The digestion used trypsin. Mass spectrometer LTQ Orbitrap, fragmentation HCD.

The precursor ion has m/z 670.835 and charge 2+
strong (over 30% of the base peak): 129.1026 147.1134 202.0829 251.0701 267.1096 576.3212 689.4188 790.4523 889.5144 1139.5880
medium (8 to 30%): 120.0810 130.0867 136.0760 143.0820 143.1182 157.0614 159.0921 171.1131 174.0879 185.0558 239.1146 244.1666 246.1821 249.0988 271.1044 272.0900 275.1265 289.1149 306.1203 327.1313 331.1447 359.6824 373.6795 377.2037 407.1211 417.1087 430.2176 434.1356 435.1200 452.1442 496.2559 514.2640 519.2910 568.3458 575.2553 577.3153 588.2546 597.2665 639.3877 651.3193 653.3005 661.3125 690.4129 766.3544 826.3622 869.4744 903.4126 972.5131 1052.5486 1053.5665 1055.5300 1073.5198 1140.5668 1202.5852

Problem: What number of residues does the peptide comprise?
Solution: The peptide is 12 residues long.

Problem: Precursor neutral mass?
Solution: 1339.655 Da. Working: subtract the proton mass 1.00728 from the m/z, then multiply by 2.

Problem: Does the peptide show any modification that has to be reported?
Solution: Yes, dioxidation on M4 and carbamidomethylation on C9.

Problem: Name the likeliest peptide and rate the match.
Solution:
1) SNSM(diox)VTLGC(cam)LVK: highly likely

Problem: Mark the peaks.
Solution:
- y7, 790.4523
- b2, 202.0829
- y1, 147.1134
- y8, 889.5144
- y5, 576.3212
- y10, 1139.5880
- y1-H2O, 129.1026
- SM(diox) internal, 251.0701
- y9, 1052.5486
- LG-CO internal, 143.1182
- y1-NH3, 130.0867
- b4-NH3, 435.1200
- LGC(cam) internal, 331.1447
- b4-H2O, 434.1356
- b3-H2O, 271.1044
- b3, 289.1149
- y2, 246.1821
- b2-NH3, 185.0558
- a2, 174.0879
- b4, 452.1442
- LG internal, 171.1131
- b3-NH3, 272.0900
- y4, 519.2910

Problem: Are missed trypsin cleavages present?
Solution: Count: 0.

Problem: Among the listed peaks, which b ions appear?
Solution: b2, b3 and b4.

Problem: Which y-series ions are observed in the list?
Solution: y1, y2, y4, y5, y7, y8, y9 and y10.

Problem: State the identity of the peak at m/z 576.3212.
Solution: At m/z 576.3212: y5, corresponding to the last 5 residues (GCLVK), charge 1+.